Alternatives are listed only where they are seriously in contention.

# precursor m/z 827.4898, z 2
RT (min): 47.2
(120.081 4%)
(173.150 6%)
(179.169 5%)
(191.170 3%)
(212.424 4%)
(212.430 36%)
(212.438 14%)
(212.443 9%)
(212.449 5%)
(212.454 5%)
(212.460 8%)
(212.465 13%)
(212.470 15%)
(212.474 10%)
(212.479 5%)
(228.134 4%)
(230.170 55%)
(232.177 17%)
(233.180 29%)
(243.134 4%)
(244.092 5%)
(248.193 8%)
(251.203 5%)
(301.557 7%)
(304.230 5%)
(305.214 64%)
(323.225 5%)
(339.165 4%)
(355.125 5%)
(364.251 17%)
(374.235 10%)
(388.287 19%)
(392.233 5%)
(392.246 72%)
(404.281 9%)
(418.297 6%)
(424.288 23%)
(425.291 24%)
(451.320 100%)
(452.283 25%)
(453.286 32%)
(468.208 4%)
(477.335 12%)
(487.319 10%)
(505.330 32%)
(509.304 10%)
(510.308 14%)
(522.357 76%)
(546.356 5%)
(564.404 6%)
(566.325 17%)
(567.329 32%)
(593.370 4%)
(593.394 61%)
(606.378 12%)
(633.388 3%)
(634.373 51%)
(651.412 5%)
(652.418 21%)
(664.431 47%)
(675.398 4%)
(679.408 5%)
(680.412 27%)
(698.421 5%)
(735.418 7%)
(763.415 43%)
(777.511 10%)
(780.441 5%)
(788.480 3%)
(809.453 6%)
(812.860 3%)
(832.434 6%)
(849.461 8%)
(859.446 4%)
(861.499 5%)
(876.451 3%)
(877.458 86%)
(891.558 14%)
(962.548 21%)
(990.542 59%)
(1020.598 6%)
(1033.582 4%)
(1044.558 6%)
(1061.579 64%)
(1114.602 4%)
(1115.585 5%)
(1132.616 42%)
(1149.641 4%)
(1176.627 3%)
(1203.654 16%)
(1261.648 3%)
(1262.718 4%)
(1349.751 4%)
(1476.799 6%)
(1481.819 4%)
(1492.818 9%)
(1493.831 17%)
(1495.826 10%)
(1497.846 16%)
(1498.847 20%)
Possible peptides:
1. [TMTpro]-SLEENLAAAK[TMTpro]: 0.99
PTMs: a TMTpro tag on the N-terminus and a TMTpro tag on K10
Precursor mass error: +3.4 ppm
Backbone bonds with an ion: 9 of 9
Organism: Rattus norvegicus
Observed mass: 1652.965 Da
Peaks accounted for:
m/z 451.320: y1 +K[TMTpro]
m/z 522.357: y2 +A
m/z 593.394: y3 +A
m/z 664.431: y4 +A
m/z 777.511: y5 +L
m/z 891.558: y6 +N
m/z 1020.598: y7 +E
m/z 1149.641: y8 +E
m/z 1262.718: y9 +L
m/z 392.246: b1 +[TMTpro]-S
m/z 505.330: b2 +L
m/z 634.373: b3 +E
m/z 763.415: b4 +E
m/z 877.458: b5 +N
m/z 990.542: b6 +L
m/z 1061.579: b7 +A
m/z 1132.616: b8 +A
m/z 1203.654: b9 +A
m/z 566.325: y8-H2O²⁺
m/z 487.319: b2-H2O
m/z 859.446: b5-H2O
m/z 1044.558: b7-NH3
m/z 1114.602: b8-H2O
m/z 1115.585: b8-NH3
m/z 364.251: a1
m/z 477.335: a2
m/z 606.378: a3
m/z 735.418: a4
m/z 849.461: a5
m/z 962.548: a6
m/z 1033.582: a7
m/z 228.134: int NL
m/z 243.134: int LE
m/z 244.092: int EN
m/z 305.214: intact tag

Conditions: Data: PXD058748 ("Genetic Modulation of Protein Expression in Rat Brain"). Material from Rattus norvegicus was analysed. Sample conditions: material: whole brain. Digestion: trypsin. Tandem mass spectra were obtained on Orbitrap Fusion by means of HCD fragmentation.